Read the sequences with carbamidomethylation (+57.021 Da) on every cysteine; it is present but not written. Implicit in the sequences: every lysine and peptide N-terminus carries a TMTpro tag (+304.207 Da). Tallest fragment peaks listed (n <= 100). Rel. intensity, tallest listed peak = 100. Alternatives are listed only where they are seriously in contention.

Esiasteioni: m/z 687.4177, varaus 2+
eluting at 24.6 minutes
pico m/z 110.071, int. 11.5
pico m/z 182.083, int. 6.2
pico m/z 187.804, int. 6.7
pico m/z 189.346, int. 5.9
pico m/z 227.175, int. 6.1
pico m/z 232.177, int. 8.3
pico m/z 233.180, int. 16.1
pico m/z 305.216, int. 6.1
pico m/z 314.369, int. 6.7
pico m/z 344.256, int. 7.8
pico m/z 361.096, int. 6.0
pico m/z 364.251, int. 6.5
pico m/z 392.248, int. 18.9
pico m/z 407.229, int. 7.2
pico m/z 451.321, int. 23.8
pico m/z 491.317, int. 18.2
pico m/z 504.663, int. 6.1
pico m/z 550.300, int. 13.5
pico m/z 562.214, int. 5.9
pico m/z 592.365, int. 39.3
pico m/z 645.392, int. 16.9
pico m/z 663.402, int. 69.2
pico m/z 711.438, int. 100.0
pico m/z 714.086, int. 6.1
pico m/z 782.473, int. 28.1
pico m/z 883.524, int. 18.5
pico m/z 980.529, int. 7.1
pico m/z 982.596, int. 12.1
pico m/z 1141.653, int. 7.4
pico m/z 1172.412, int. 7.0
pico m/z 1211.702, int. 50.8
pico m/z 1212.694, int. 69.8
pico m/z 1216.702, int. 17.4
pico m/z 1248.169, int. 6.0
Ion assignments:
451.321	y1
711.438	y3
782.473	y4
883.524	y5
982.596	y6
392.248	b1
491.317	b2
592.365	b3
663.402	b4
645.392	b4-H2O
364.251	a1
305.216	tag ion
Best candidate: SVTAPYK
P(correct): 0.95
Elemental formula: C51[13C]14H106N10[15N]4O17; Calculated mass: 1372.8211 Da; Error: -0.2 ppm; Share of listed intensity explained: 56%; Cleavages seen: 5 of 6; Measured neutral mass: 1372.821 Da

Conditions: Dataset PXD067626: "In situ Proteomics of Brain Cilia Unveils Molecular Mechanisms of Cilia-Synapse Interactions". Organism(s): Mus musculus. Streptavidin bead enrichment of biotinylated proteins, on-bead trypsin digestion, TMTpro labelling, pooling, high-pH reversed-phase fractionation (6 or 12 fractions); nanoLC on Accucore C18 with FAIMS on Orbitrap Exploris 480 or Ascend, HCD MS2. Digestion was done with trypsin. Ions fragmented via HCD.